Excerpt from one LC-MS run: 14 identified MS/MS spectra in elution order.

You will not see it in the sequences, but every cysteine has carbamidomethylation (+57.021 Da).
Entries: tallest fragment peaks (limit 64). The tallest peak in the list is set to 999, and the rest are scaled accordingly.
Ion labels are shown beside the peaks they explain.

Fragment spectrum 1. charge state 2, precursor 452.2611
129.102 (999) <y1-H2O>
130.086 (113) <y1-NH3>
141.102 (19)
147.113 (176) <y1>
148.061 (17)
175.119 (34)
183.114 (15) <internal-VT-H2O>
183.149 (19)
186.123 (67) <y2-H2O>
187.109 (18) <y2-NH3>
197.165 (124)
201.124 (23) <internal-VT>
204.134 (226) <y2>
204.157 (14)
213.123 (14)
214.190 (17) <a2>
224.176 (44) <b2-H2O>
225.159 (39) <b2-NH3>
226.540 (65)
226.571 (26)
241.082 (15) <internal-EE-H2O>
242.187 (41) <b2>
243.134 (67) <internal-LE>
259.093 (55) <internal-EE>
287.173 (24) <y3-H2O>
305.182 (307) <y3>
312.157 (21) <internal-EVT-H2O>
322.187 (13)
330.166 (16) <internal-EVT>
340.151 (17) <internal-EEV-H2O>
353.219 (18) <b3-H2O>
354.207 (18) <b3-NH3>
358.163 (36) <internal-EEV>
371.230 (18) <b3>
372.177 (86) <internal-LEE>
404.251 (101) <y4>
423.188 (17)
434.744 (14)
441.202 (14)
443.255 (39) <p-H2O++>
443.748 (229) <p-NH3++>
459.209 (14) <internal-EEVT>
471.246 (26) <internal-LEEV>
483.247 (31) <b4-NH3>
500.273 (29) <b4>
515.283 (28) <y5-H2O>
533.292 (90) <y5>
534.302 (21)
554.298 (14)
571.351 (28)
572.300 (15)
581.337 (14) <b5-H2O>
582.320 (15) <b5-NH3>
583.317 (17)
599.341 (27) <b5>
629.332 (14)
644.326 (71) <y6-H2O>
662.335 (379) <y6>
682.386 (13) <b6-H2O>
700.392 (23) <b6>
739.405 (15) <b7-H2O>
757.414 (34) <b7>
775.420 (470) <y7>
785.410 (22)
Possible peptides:
1. KLEEVTGK [confident, 99%]
PTMs: none | Error: +0.4 ppm | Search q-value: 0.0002 | Protein: Pyruvate, phosphate dikinase (CBS1_01605, A0ABX5QQD2) | Species: Fervidobacterium changbaicum

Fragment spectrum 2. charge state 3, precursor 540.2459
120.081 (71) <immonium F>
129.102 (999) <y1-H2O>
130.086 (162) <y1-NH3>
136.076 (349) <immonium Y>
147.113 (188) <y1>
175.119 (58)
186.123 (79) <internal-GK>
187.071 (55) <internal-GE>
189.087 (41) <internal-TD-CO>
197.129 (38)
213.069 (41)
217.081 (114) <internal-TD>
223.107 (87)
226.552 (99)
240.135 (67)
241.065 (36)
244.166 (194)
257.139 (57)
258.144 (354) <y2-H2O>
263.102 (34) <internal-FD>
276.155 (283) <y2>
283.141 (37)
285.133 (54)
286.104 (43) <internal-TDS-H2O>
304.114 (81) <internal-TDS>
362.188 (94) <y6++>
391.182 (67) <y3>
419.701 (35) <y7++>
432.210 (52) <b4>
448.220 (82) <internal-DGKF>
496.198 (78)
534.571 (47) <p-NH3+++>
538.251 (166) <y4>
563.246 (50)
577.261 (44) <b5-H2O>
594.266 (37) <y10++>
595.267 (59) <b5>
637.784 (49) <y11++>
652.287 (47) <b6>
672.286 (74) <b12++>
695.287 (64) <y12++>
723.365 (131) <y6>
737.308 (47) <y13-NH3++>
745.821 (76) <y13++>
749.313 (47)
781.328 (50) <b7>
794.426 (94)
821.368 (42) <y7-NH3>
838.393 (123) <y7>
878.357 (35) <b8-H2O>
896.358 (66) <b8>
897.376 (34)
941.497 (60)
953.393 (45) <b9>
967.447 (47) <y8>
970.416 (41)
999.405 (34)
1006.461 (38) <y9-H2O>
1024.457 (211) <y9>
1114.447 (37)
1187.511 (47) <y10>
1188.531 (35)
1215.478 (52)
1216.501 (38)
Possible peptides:
1. KTDSYGEDGKFDEK [confident, 99%]
PTMs: none | Error: +0.0 ppm | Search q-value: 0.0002 | Protein: Probable 2,3-bisphosphoglycerate-independent phosphoglycerate mutase (apgM, A0ABX5QQ66) | Species: Fervidobacterium changbaicum

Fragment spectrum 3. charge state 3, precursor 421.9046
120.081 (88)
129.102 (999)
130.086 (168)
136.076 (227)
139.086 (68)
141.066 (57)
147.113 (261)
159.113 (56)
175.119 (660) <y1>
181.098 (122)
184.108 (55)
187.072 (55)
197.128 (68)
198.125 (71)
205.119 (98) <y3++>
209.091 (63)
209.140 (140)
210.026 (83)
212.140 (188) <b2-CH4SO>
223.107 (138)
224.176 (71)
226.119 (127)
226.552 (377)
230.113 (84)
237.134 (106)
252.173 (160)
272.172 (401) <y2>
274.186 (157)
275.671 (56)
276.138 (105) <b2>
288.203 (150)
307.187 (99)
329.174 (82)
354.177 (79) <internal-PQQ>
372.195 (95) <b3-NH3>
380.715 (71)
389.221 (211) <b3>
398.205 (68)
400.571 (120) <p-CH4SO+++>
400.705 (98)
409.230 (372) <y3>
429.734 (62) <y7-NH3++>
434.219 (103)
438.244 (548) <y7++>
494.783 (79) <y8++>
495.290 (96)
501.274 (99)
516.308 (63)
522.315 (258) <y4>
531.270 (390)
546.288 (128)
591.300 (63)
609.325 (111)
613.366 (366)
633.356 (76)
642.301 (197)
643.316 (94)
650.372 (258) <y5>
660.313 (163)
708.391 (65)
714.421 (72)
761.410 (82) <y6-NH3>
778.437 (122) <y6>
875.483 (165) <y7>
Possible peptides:
1. M(ox)KLPQQIHPR [confident, 99%]
PTMs: oxidation on M1 | Error: +0.2 ppm | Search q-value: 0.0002 | Protein: Ribonuclease R (rnr, A0AAE5XC99) | Species: Fervidobacterium changbaicum

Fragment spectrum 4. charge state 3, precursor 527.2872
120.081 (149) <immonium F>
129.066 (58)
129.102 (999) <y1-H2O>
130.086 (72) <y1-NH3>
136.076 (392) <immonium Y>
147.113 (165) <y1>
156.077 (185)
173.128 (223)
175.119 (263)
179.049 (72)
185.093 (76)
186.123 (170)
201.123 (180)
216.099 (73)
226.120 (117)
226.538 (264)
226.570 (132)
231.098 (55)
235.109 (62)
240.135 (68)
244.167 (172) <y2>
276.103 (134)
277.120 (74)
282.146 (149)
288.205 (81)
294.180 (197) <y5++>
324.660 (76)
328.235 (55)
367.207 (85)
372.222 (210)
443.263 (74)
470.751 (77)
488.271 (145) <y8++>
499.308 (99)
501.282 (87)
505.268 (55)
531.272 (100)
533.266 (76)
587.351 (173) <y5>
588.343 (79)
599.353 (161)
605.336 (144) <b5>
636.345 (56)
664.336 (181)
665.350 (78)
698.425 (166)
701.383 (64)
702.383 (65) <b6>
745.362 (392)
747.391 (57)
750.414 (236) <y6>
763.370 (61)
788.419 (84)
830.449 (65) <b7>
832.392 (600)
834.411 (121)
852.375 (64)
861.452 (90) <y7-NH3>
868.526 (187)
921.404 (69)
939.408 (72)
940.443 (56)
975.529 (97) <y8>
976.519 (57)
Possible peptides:
1. KVFETPQYSQKPK [confident, 99%]
PTMs: none | Error: -0.5 ppm | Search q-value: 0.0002 | Protein: Leucine--tRNA ligase (leuS, A0ABX5QTT4) | Species: Fervidobacterium changbaicum

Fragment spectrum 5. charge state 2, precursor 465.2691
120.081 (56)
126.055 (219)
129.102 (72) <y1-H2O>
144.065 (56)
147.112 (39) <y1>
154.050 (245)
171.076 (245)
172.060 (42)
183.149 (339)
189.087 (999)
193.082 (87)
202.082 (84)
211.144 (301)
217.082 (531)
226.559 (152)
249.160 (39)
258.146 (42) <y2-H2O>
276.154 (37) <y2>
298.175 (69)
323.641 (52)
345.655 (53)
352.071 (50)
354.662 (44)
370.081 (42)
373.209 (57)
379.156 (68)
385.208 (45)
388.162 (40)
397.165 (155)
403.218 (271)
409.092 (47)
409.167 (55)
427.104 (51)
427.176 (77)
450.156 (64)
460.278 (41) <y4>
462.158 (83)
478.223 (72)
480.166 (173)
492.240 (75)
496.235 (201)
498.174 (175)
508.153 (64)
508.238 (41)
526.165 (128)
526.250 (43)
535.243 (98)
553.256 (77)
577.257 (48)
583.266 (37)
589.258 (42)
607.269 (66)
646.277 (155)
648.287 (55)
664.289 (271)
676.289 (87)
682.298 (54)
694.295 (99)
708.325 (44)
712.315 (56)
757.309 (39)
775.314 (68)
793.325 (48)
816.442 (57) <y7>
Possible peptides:
1. LNELAIEK [probable, 90%]
PTMs: none | Error: +0.8 ppm | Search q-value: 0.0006 | Protein: LuxR family transcriptional regulator (CBS1_07530, A0ABX5QSV3) | Species: Fervidobacterium changbaicum

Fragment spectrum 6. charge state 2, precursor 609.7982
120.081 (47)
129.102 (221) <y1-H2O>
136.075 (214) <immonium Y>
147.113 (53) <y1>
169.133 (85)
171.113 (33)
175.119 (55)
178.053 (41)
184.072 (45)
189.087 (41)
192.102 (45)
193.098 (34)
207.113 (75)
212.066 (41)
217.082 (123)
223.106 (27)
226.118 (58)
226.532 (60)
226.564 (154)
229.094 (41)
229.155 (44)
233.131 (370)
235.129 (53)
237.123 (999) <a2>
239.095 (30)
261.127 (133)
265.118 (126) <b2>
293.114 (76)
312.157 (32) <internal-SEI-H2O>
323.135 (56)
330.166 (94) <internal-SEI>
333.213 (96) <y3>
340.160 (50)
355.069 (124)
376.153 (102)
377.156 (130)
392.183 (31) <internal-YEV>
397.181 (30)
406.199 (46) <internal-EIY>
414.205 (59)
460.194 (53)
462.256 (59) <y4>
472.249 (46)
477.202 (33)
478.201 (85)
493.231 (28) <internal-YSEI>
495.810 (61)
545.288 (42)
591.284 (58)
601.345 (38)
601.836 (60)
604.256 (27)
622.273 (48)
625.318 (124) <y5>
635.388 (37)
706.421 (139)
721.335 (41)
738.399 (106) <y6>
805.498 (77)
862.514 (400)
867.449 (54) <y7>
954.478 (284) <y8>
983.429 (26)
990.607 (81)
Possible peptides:
1. TYSEIYEVSK [confident, 99%]
PTMs: none | Error: +0.2 ppm | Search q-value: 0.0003 | Protein: Sugar ABC transporter substrate-binding protein (CBS1_06375, A0ABX5QSM0) | Species: Fervidobacterium changbaicum

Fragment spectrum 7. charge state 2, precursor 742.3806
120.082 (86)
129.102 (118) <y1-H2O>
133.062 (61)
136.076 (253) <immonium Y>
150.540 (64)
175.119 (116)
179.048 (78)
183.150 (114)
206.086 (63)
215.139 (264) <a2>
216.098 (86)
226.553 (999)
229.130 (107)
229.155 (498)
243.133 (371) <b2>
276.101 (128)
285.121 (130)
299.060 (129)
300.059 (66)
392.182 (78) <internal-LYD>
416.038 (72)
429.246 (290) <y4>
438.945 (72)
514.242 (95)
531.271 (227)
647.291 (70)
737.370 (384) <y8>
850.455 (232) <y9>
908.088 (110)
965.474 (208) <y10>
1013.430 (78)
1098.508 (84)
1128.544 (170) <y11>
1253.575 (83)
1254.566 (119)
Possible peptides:
1. ELLYDIGGGHPQGK [probable, 90%]
PTMs: none | Error: -0.0 ppm | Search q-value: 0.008 | Protein: NADH-quinone oxidoreductase subunit NuoF (CBS1_03035, A0ABX5QRD5) | Species: Fervidobacterium changbaicum

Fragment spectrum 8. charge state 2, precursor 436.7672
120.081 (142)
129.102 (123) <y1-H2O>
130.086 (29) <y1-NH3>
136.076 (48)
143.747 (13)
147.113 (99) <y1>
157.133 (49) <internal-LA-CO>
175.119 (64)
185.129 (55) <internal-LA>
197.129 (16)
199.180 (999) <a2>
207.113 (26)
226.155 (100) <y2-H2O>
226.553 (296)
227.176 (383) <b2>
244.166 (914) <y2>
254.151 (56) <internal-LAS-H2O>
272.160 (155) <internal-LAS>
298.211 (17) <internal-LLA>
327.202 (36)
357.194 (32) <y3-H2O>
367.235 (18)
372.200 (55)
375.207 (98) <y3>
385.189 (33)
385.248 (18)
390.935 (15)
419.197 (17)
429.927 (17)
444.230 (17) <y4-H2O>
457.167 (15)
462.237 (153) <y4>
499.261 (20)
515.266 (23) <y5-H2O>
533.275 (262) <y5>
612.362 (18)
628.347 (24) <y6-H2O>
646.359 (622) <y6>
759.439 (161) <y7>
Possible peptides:
1. LLLASMPK [confident, 99%]
PTMs: none | Error: -0.3 ppm | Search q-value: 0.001 | Protein: IMP cyclohydrolase (CBS1_04930, A0ABX5QRN1) | Species: Fervidobacterium changbaicum

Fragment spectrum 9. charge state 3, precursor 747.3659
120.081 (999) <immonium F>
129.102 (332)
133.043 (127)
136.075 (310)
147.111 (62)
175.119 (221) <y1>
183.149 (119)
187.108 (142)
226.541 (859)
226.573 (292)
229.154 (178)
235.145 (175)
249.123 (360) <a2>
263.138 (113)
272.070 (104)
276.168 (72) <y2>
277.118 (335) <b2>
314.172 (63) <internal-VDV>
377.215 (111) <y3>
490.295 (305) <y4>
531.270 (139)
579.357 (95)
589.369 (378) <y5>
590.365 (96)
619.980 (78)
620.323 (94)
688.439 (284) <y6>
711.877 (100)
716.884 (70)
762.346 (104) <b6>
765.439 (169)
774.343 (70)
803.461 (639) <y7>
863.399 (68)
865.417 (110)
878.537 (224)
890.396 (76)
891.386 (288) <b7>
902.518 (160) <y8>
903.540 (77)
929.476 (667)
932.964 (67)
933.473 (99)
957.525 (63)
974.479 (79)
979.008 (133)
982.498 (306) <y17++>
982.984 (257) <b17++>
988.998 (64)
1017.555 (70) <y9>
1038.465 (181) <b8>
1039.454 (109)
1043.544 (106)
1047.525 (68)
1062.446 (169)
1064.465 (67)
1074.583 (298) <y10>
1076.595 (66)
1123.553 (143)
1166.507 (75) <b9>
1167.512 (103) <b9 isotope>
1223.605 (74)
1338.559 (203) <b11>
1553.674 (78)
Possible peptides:
1. FEAEREEFQGDVDVVLTTR [confident, 99%]
PTMs: none | Error: +0.1 ppm | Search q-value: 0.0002 | Protein: 4Fe-4S dicluster domain-containing protein (CBS1_01710, A0ABX5QQC3) | Species: Fervidobacterium changbaicum

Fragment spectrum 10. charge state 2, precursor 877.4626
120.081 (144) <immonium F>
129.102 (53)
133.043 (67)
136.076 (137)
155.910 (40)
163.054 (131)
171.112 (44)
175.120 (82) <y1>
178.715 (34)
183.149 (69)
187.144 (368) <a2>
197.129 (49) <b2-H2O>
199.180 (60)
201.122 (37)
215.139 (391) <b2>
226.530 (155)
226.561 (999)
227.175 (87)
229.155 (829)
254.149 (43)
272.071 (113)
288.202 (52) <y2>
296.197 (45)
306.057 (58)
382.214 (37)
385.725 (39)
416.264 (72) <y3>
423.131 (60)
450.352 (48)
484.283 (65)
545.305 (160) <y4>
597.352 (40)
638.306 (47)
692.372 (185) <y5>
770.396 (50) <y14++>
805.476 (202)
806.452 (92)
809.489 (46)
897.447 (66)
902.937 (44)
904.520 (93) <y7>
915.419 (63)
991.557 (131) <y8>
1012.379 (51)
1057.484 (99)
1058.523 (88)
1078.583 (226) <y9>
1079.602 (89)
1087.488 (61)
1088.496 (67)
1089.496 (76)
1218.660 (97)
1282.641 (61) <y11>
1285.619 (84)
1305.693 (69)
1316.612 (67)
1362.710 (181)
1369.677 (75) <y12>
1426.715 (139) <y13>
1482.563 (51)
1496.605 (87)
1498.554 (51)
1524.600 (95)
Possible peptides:
1. TLLGSGM(ox)SSVLFEQIR [confident, 99%]
PTMs: oxidation on M7 | Error: +1.5 ppm | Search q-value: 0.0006 | Protein: Insulinase family protein (CBS1_09095, A0ABX5QTM4) | Species: Fervidobacterium changbaicum

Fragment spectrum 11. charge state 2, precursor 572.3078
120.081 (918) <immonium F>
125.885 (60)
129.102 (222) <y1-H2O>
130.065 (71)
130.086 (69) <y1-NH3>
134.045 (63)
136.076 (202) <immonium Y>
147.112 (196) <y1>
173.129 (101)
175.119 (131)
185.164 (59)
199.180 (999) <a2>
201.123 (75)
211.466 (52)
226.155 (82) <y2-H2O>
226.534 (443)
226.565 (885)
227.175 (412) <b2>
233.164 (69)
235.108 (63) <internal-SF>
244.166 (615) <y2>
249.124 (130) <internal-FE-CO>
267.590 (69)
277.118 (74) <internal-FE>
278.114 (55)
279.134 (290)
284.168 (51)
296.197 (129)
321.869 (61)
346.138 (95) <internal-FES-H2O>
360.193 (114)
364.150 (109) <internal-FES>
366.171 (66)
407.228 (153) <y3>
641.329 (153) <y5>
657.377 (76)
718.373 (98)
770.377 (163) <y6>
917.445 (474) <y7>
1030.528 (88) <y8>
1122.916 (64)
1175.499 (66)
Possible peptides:
1. LLFESFYPK [confident, 99%]
PTMs: none | Error: -0.1 ppm | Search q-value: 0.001 | Protein: Endonuclease (CBS1_07635, A0ABX5QTM7) | Species: Fervidobacterium changbaicum

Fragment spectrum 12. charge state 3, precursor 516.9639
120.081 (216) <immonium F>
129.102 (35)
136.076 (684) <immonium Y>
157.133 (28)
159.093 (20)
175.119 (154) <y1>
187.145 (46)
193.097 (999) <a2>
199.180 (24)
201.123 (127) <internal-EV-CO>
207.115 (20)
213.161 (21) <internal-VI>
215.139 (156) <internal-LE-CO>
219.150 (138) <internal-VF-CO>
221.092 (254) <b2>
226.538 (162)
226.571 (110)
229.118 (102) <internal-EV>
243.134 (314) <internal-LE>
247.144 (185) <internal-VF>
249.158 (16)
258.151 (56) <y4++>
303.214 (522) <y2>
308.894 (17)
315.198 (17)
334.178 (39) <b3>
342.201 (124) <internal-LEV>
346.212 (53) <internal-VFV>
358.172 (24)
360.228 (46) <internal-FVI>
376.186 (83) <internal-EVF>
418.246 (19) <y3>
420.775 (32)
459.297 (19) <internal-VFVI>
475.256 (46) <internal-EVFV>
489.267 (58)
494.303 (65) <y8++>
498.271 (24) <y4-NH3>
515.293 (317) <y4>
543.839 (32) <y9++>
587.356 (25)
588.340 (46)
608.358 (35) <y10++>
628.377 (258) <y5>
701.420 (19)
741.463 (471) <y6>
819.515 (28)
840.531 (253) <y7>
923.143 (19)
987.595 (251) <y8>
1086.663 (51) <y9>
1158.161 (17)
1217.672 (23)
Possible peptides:
1. GYLEVFVILPDKR [confident, 99%]
PTMs: none | Error: -0.8 ppm | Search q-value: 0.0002 | Protein: Methyl-accepting chemotaxis protein (CBS1_00925, A0ABX5QQM5) | Species: Fervidobacterium changbaicum

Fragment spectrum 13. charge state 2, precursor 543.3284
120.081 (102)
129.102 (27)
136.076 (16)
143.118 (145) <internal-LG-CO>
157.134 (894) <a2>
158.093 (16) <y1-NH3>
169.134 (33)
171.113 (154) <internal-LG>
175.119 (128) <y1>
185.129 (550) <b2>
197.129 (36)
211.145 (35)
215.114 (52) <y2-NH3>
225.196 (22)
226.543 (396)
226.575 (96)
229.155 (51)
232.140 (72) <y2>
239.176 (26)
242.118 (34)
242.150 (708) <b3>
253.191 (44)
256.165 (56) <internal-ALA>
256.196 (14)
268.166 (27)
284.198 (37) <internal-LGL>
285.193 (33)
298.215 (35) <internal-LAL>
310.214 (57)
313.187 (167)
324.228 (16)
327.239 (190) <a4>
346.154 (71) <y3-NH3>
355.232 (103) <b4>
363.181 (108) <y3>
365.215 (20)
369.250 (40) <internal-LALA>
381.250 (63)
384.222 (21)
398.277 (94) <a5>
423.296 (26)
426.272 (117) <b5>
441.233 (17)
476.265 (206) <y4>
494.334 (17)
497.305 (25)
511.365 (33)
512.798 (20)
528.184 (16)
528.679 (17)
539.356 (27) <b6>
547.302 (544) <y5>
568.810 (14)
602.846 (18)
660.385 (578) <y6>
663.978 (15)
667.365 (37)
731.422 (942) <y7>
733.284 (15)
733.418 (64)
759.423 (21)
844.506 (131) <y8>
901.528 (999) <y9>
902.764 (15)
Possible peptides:
1. ALGLALALMGR [confident, 99%]
PTMs: none | Error: -0.4 ppm | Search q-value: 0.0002 | Protein: Hydroxyacid dehydrogenase (CBS1_01925, A0ABX5QQI4) | Species: Fervidobacterium changbaicum

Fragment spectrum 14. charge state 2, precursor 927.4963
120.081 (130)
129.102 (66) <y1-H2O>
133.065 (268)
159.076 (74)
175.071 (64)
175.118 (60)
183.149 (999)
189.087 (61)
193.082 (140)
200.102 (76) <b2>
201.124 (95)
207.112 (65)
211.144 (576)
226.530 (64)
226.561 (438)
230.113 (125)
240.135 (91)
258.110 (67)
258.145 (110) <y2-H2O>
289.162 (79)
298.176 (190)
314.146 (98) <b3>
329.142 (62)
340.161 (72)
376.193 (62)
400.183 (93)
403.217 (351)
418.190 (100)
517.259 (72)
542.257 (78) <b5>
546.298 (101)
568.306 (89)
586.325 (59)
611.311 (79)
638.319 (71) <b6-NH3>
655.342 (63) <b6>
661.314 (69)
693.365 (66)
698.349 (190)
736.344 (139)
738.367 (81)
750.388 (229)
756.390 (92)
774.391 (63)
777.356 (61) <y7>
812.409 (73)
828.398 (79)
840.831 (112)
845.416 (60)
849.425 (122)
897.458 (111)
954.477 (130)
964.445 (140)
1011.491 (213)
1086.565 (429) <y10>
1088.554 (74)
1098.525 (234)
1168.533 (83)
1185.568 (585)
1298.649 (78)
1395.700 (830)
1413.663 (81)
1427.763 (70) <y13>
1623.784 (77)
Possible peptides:
1. AQNLDLIPVIADVTDEK [probable, 90%]
PTMs: none | Error: -0.1 ppm | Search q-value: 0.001 | Protein: Polysaccharide biosynthesis protein (CBS1_08365, A0AAE5XDH3) | Species: Fervidobacterium changbaicum

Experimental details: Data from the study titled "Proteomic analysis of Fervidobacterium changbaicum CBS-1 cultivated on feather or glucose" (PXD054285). Source organism: Fervidobacterium changbaicum. Sample details: strain: CBS-1; genome: CP026721. Protease used: trypsin. Spectra were acquired on Orbitrap Exploris 480.